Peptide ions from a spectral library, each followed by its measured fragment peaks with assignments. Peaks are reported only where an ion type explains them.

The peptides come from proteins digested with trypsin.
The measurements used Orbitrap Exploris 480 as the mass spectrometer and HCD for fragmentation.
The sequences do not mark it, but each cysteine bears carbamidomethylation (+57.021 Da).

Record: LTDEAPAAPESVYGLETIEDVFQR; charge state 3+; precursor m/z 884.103
120.080	65 "imm. F"
136.074	100 "imm. Y"
175.118	18 "y1"
187.142	13 "a2"
197.127	14 "b2-H2O"
215.137	28 "b2"
240.132	10 "int. APA"
300.154	11 "int. GLE"
450.241	10 "y3"
549.316	10 "y4"
664.337	12 "y5"
769.362	16 "b8"
793.370	33 "y6"
906.458	18 "y7"
1007.504	25 "y8"
1118.541	10 "y9-H2O"
1136.550	21 "y9"
1306.657	16 "y11"
1469.716	13 "y12"
Est. probability: 99%

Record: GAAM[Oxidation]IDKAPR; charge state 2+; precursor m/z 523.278
112.087	15 "imm. R-NH3"
129.066	62 "b2"
129.114	16 "imm. R"
175.119	80 "y1"
200.103	82 "b3"
255.145	26 "y2-NH3"
272.173	27 "y2"
283.143	17 "b4-CH4SO"
343.209	32 "y3"
347.139	29 "b4"
391.728	42 "y7-CH4SO^2+"
423.729	34 "y7^2+"
427.249	46 "y8-CH4SO^2+"
459.244	32 "y8^2+"
471.304	83 "y4"
491.276	100 "parent-CH4SO^2+"
586.331	90 "y5"
699.415	80 "y6"
782.451	46 "y7-CH4SO"
846.446	14 "y7"
Est. probability: 99%

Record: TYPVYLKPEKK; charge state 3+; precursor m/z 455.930
129.102	85 "y1-H2O"
130.086	24 "y1-NH3"
136.075	83 "imm. Y"
147.112	38 "y1"
237.123	100 "a2"
247.107	8 "b2-H2O"
265.119	9 "b2"
275.208	11 "y2"
355.197	10 "int. KPE"
360.191	12 "int. YPV"
501.301	26 "y4"
551.331	8 "y9^2+"
629.400	8 "y5"
905.544	26 "y7"
Est. probability: 99%

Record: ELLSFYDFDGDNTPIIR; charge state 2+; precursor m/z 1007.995
120.080	65 "imm. F"
136.075	100 "imm. Y"
175.118	42 "y1"
215.138	87 "a2"
243.132	48 "b2"
498.335	15 "y4"
885.466	25 "y8"
1000.492	38 "y9"
1147.562	38 "y10"
1262.585	40 "y11"
1425.644	34 "y12"
1572.730	16 "y13"
1659.748	22 "y14"
Est. probability: 99%

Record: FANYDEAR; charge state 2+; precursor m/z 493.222
112.087	6 "imm. R-NH3"
120.081	100 "imm. F"
136.075	35 "imm. Y"
158.092	11 "y1-NH3"
175.119	41 "y1"
191.117	28 "a2"
219.112	13 "b2"
246.156	11 "y2"
375.200	12 "y3"
490.221	8 "y4"
653.284	11 "y5"
750.302	8 "y6-NH3"
767.330	28 "y6"
821.346	5 "y7-NH3"
838.364	15 "y7"
Est. probability: 99%